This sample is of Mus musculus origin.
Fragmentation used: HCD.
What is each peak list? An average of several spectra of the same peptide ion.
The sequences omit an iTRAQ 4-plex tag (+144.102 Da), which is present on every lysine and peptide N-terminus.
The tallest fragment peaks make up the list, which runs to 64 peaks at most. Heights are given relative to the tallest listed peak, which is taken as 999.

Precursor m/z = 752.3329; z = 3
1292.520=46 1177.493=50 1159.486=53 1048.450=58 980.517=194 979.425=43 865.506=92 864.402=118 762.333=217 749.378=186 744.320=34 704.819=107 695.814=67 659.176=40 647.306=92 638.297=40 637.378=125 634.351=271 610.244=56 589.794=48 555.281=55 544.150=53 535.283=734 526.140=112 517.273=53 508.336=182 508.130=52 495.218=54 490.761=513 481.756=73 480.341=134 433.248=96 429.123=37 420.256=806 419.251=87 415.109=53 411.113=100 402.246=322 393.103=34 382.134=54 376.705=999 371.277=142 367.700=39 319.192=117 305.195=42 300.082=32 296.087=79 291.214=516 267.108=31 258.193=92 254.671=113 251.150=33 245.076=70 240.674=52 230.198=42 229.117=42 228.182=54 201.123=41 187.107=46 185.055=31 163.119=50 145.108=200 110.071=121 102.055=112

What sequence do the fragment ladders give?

Taking the precursor at m/z 752.3329 with its charge of 3+, we get a neutral mass of 2253.977 Da.

Reading from the C-terminal end, the y series starts at water plus a proton (19.018):
y1 291.214: +272.196 = K(+144.10)
y2 420.256: +129.042 = E
y3 535.283: +115.027 = D
y4 634.351: +99.068 = V
y5 749.378: +115.027 = D
y6 864.402: +115.024 = D
y7 979.425: +115.023 = D
Remaining mass between the last y ion and MH+: 1275.56 = an unread stretch

The b ions, taken from the N-terminus, build up from a proton (1.007):
b1 258.193: +257.186 = L/I with the terminal +144.10
b2 371.277: +113.084 = L/I
b3 508.336: +137.059 = H
b4 637.378: +129.042 = E
b(n) 980.517: +343.139 = an unread stretch

Given the precursor mass, the b ion at 980.517 and the y ion at 979.425 break bonds that are 296.05 apart: an unread stretch

What the steps support is LLHE[gap 343.139][gap 296.05]DDDVDEK; they leave the rest open. Any L could be I.

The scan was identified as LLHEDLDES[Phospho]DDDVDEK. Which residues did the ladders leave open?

343.139 = DLD (calculated 343.138)
296.05 = ES[Phospho] (calculated 296.041)
Whole peptide: calculated 2253.977 Da, measured 2253.977.

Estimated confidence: 0.99
Peak labels:
291.214: y(1)
420.256: y(2)
535.283: y(3)
634.351: y(4)
749.378: y(5)
864.402: y(6)
979.425: y(7)
258.193: b(1)
371.277: b(2)
508.336: b(3)
254.671: b(3)++
637.378: b(4)
319.192: b(4)++
376.705: b(5)++
433.248: b(6)++
980.517: b(7)
490.761: b(7)++
555.281: b(8)++
402.246: y(2)-H2O
517.273: y(3)-H2O
1048.450: y(8)-H3PO4
1177.493: y(9)-H3PO4
1292.520: y(10)-H3PO4
367.700: b(5)-H2O++
481.756: b(7)-H2O++
589.794: b(9)-H3PO4++
647.306: b(10)-H3PO4++
704.819: b(11)-H3PO4++
762.333: b(12)-H3PO4++
230.198: a(1)
480.341: a(3)
201.123: int(DL-CO)
229.117: int(DL)
245.076: int(ED)
251.150: int(LH)
267.108: int(HE)
382.134: int(HED)
495.218: int(LHED)
102.055: E immonium
110.071: H immonium
145.108: whole tag